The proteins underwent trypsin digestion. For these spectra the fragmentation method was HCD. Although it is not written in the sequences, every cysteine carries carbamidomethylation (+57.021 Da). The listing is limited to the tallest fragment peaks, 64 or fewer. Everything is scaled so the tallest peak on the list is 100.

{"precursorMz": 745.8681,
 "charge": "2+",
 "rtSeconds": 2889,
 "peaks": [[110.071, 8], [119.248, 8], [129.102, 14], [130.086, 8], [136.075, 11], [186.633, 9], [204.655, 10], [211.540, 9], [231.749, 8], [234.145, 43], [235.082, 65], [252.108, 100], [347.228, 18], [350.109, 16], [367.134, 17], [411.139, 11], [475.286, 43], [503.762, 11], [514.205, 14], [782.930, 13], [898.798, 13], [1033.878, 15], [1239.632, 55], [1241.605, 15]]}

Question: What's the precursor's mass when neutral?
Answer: Applying (m/z − 1.00728) × 2 yields 1489.722 Da.

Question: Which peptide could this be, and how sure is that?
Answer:
1. NHDFLM[Oxidation]EIQLSK (confidence 0.99)

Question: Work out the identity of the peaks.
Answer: 234.145 is y2 +SK, 347.228 is y3 +L, 475.286 is y4 +Q, 1239.632 is y10, 252.108 is b2 +NH, 367.134 is b3 +D, 514.205 is b4 +F, 129.102 is y1-18, 130.086 is y1-17, 235.082 is b2-17, 350.109 is b3-17, 110.071 is immonium H

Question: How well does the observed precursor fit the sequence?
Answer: The theoretical value, m/z 745.8690, yields a relative error of -1.3 ppm.

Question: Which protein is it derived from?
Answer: Autophagy-related protein 2 homolog B (ATG2B, Q96BY7), residues 1603 to 1614.